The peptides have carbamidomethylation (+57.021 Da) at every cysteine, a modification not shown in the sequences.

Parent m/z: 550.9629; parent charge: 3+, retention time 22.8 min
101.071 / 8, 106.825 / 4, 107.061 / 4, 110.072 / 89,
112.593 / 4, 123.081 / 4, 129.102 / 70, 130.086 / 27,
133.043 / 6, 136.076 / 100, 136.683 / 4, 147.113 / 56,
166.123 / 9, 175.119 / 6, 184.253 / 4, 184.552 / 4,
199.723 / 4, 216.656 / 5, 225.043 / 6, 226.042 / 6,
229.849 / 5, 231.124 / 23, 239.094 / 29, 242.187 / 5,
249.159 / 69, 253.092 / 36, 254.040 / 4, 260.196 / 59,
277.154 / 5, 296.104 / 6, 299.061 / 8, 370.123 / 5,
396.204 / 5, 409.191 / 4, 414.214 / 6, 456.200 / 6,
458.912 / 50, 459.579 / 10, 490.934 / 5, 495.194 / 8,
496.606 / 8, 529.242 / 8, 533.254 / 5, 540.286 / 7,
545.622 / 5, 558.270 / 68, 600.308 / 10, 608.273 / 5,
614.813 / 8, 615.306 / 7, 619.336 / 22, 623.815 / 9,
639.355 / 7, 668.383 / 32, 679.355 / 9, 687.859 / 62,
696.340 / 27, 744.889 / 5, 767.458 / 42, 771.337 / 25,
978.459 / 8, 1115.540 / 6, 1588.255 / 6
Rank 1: YLHDNQIVHRDIK - 0.99
Modifications: none | Elemental formula: C73H115N23O21 | Precursor error: +1.9 ppm | Explained intensity: 72% | Bonds covered: 9 of 12 | From protein: Mitogen-activated protein kinase kinase kinase 5 (MAP3K5, Q99683) | Species: Homo sapiens | Neutral mass: 1649.867 Da
Ion assignments: Q immonium = 101.071, H immonium = 110.072, y1-H2O = 129.102, y1-NH3 = 130.086, Y immonium = 136.076, y1 = 147.113, y2-H2O = 242.187, a2 = 249.159, int(HD) = 253.092, y2 = 260.196, b2 = 277.154, b3-H2O = 396.204, int(HRD) = 409.191, b3 = 414.214, y11³⁺ = 458.912, int(HDNQ) = 495.194, y12³⁺ = 496.606, b4 = 529.242, y10²⁺ = 619.336, y5 = 668.383, y11-NH3²⁺ = 679.355, y11²⁺ = 687.859, b11²⁺ = 696.340, y6 = 767.458, b6 = 771.337

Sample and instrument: Sample from Homo sapiens. Experimental condition: tag: TAP. Digestion enzyme: trypsin. Fragmentation mode: HCD.